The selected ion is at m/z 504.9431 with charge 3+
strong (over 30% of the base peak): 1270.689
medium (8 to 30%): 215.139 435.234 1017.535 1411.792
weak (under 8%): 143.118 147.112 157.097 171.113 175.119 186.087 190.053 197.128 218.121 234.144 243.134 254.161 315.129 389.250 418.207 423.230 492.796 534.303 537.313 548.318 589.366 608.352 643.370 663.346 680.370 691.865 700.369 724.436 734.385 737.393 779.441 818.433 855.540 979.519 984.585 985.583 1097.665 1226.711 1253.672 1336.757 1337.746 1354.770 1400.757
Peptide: LEPRPSVAEVPYR
Assignment confidence: secure
PTMs: none
Precursor mass error: -1.4 ppm
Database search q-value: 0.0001
Source protein: Septin-9 (Septin9, Q80UG5)
Species: Mus musculus
Measured neutral mass: 1511.807 Da
Peak annotations: 143.118 internal VA-CO, 171.113 internal VA, 175.119 y1, 197.128 internal VP, 215.139 a2, 218.121 y3^2, 243.134 b2, 254.161 internal PR, 418.207 y3-NH3, 435.234 y3, 534.303 y4, 537.313 internal PRPSV, 608.352 internal PRPSVA, 663.346 y5, 680.370 b6, 700.369 y12^2, 734.385 y6, 779.441 b7, 979.519 b9, 1017.535 y9, 1253.672 y11-NH3, 1270.689 y11

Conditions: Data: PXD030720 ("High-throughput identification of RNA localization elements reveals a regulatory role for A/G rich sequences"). The sample under study is from Mus musculus. Experimental condition: material: RNA pull-down eluate from differentiated neuronal cell lysate; extract: desthiobiotinylated RNA affinity purification. Digestion of the proteins employed trypsin. MS used: Q Exactive HF. Fragments with a clear isotope pattern were recalculated as singly charged ions.